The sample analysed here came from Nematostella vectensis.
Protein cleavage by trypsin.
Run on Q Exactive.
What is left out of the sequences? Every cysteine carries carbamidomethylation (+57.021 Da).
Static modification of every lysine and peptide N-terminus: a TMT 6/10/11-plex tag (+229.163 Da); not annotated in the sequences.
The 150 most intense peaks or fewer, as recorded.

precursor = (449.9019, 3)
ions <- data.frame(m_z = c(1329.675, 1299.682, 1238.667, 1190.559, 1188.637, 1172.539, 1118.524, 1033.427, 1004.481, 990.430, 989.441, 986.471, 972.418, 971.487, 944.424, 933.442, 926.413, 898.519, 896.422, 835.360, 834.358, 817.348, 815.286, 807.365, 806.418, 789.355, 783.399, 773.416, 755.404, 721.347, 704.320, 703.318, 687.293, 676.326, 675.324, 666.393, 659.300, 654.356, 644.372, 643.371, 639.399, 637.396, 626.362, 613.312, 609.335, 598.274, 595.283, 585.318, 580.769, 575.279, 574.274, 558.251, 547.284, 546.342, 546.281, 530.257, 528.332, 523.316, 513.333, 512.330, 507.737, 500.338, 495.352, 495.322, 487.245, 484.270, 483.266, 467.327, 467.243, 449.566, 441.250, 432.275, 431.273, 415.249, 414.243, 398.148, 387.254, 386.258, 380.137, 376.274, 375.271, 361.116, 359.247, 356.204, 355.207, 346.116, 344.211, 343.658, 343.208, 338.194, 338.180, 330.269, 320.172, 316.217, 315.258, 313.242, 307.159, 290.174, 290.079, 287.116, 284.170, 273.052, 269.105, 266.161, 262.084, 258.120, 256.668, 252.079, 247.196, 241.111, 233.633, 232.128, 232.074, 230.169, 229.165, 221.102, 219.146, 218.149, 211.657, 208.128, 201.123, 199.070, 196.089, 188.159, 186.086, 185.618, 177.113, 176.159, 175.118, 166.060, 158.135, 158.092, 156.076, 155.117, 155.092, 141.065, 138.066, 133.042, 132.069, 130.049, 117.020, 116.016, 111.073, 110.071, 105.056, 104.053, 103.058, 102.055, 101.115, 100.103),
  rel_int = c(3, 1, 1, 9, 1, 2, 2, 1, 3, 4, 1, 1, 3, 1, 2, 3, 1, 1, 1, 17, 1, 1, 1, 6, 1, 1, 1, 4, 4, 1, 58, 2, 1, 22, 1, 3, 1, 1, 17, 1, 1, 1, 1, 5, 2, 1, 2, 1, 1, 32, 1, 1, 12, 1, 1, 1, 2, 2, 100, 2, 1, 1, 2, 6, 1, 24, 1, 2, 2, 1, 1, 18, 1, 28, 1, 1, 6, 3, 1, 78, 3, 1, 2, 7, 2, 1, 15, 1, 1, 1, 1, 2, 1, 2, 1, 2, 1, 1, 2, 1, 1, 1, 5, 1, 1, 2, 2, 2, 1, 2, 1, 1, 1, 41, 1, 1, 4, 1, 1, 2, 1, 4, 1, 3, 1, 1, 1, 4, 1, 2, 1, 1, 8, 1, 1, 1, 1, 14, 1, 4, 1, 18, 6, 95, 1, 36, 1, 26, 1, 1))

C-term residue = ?
Lysine, i.e. K.

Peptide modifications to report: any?
No modifications to list.

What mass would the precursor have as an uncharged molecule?
1346.684 Da, the result of (m/z minus 1.00728) times 3.

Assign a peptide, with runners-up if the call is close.
1) NACEMHK, confident

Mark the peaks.
102.055 [imm E], 103.058 [imm E M+1], 104.053 [imm M], 105.056 [imm M M+1], 110.071 [imm H], 111.073 [imm H M+1], 133.042 [imm C(cam)], 230.169 [whole tag], 232.074 [AC internal], 241.111 [MH-CO internal], 262.084 [CE-CO internal], 269.105 [MH internal], 290.079 [CE internal], 316.217 [a1], 344.211 [b1], 359.247 [y1-NH3], 361.116 [ACE internal], 376.274 [y1], 380.137 [EMH-H2O internal], 387.254 [a2], 398.148 [EMH internal], 415.249 [b2], 495.322 [y2-H2O], 513.333 [y2], 547.284 [a3], 558.251 [b3-NH3], 575.279 [b3], 626.362 [y3-H2O], 644.372 [y3], 676.326 [a4], 687.293 [b4-NH3], 704.320 [b4], 755.404 [y4-H2O], 773.416 [y4], 807.365 [a5], 817.348 [b5-H2O], 835.360 [b5], 933.442 [y5], 944.424 [a6], 972.418 [b6], 986.471 [y6-H2O], 1004.481 [y6]

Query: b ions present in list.
b1, b2, b3, b4, b5 and b6.

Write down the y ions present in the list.
y1, y2, y3, y4, y5 and y6.